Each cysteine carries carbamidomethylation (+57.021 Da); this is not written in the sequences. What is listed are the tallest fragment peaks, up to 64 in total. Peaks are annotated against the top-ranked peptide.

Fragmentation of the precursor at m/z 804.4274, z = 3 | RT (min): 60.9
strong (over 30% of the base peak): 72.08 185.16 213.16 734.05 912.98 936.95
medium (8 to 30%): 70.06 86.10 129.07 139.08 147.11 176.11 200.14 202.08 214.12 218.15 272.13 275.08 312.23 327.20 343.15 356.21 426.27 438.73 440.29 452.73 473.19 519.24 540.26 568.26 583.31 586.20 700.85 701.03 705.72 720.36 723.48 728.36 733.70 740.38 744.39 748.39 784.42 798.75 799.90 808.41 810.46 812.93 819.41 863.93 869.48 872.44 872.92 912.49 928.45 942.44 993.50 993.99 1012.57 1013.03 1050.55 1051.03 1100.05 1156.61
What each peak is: 583.31 [y5]; 720.36 [y6 +H]; 438.73 [y8^2+ +GV]; 700.85 [y13^2+]; 744.39 [y14^2+ +S]; 808.41 [y15^2+ +Q]; 872.44 [y16^2+ +Q]; 936.95 [y17^2+ +E]; 993.50 [y18^2+ +I]; 1050.55 [y19^2+ +N]; 1100.05 [y20^2+ +V]; 733.70 [y20^3+]; 1156.61 [y21^2+ +L]; 213.16 [b2 +VL]; 312.23 [b3 +V]; 426.27 [b4 +N]; 799.90 [y15-NH3^2+]; 863.93 [y16-NH3^2+]; 928.45 [y17-NH3^2+]; 185.16 [a2]; 798.75 [p-NH3^3+]; 214.12 [internal VN]; 327.20 [internal LVN]; 440.29 [internal LVNI]; 70.06 [imm(P)]; 72.08 [imm(V)]; 86.10 [imm(L/I)]
Possible identities:
1) VLVNIEQQSPDIAQGVHGHLTK(fo) (0.80)
2) VLVNIEQQSPDIAQGVHGHLT(fo)K (0.05)
Neutral mass: 2410.260 Da

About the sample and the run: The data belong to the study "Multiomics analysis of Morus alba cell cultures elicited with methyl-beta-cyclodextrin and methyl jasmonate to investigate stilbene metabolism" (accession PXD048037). The sample analysed here came from Morus alba. Experimental condition: material: suspension culture cells; extract: total protein, phenol extraction, tryptic digest; treatment: control (unelicited); time: 72 h. The protease used was trypsin. Mass spectrometer: 6550 iFunnel Q-TOF LC/MS. Fragmentation method: CID.